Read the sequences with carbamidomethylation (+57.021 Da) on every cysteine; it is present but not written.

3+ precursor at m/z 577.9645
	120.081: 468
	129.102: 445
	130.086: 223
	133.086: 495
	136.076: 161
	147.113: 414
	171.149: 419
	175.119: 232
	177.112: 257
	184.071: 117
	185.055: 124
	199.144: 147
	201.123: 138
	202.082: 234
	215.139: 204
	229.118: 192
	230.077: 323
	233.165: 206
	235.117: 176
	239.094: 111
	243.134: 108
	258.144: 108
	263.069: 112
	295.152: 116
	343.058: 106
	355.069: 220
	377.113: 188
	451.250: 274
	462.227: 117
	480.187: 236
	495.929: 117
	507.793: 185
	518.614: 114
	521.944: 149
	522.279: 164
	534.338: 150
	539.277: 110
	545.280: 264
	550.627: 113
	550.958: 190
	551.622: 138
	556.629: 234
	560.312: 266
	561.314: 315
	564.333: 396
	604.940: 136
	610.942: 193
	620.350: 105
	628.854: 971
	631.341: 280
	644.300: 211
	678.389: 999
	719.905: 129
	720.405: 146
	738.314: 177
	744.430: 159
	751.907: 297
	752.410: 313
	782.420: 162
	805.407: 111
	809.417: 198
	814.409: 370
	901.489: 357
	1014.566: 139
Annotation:
147.113  y1 +K
901.489  y8
451.250  y8++
1014.566  y9 +L
507.793  y9++
564.333  y10++ +L
628.854  y11++ +E
678.389  y12++ +V
751.907  y13++ +M[Oxidation]
809.417  y14++ +D
230.077  b2 +ND
377.113  b3 +M[Oxidation]
129.102  y1-H2O
130.086  y1-NH3
258.144  y2-H2O
719.905  y13-CH4SO++
202.082  a2
556.629  precursor-CH4SO+++
120.081  imm. F
720.405  y13-CH4SO++ iso1
752.410  y13++ iso1
Top candidate: NDM[Oxidation]VELLGPRPFAEK 99%
Formula: C76H122N20O24S | Theoretical neutral mass: 1730.8662 Da | Error: +3.2 ppm | Matched intensity: 47% | Backbone bonds with an ion: 8 of 14 | Protein match: Mitochondrial inner membrane m-AAA protease component AFG3L2 (AFG3L2, Q9Y4W6) | Residues: 739-753 | Protein's organism: Homo sapiens | Measured neutral mass: 1730.872 Da | Order not fixed by the main ion series: G8-E14

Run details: Organism: Homo sapiens. Conditions of this sample: strain: U2OS; treatment: hydroxyurea; time: 24 h; extract: His10-SUMO-2 conjugate purification (denaturing). The peptides result from digestion with trypsin. How were the ions fragmented? By HCD.